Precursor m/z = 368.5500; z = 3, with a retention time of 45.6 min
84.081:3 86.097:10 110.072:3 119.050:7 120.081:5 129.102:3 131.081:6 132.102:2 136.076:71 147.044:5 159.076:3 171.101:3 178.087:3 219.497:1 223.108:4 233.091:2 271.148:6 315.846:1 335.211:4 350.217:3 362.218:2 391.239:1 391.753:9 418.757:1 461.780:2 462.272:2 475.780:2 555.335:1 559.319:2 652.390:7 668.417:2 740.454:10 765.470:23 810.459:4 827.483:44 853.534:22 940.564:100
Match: YSAPLRRQL
ID confidence: almost certain, 98%
Modifications: none
Chemical formula: C49H82N16O13
Theoretical neutral mass: 1102.6247 Da
Matched intensity: 69%
From protein: Neuron navigator 2 (NAV2, Q8IVL1)
Taxon: Homo sapiens
Observed mass: 1102.628 Da
Order taken from the database: P4-Q8
Annotated peaks: 940.56 is y8, 136.08 is imm(Y), 765.47 is y6-NH3, 853.53 is y7, 86.10 is imm(L/I), 391.75 is y6++, 131.08 is internal SA-CO, 223.11 is a2, 159.08 is internal SA, 668.42 is y5-NH3, 461.78 is y8-H2O++, 233.09 is b2-H2O, 462.27 is y8-NH3++, 132.10 is y1, 418.76 is y7-NH3++, 555.34 is y4-NH3

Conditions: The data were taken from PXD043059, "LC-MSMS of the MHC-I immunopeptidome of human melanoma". The sample analysed here came from Homo sapiens. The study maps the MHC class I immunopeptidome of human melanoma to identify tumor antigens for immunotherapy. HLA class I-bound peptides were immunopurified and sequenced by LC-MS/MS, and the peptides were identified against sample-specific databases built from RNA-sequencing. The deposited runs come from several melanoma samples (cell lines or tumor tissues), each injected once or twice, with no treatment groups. The sample: extract: MHC class I immunoprecipitated peptides. Was there a digestion step? No, the peptides were measured without protease treatment. Instrument used: orbitrap.